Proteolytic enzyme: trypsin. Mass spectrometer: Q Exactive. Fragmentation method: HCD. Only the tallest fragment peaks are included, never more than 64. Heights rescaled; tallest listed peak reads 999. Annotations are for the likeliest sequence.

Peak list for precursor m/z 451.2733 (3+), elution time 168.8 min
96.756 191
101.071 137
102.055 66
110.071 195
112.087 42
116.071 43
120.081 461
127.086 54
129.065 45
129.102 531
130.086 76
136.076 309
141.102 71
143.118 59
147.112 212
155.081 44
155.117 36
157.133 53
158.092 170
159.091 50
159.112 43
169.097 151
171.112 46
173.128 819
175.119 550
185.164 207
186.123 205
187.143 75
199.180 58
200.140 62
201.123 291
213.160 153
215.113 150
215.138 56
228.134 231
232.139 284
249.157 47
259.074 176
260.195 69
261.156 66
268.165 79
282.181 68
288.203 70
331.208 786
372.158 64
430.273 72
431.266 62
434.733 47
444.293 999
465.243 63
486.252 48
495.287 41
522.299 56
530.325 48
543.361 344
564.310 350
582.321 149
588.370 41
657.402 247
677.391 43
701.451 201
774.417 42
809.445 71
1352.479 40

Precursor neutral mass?
Mass (neutral) 1350.798 Da, computed as (m/z − 1.00728) × 3.

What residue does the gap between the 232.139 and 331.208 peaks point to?
The spacing comes out at 99.069. That corresponds to valine (V), residue mass 99.068.

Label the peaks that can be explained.
175.119 is y1 +R, 232.139 is y2 +G, 331.208 is y3 +V, 444.293 is y4 +L, 543.361 is y5 +V, 657.402 is y6 +N, 582.321 is b6, 809.445 is b8 +LN, 158.092 is y1-NH3, 215.113 is y2-NH3, 465.243 is b5-H2O, 564.310 is b6-H2O, 677.391 is b7-H2O, 102.055 is a1, 141.102 is PA-CO internal, 143.118 is AV-CO internal, 169.097 is PA internal, 171.112 is AV internal, 185.164 is VL-CO internal, 186.123 is GK internal, 200.140 is LN-CO internal, 213.160 is VL internal, 228.134 is LN internal, 268.165 is PAV internal, 495.287 is PAVLN internal, 112.087 is imm. R-NH3

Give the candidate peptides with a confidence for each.
1. EGKPAVLNVLVGR [0.99]

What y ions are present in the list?
y1, y2, y3, y4, y5 and y6.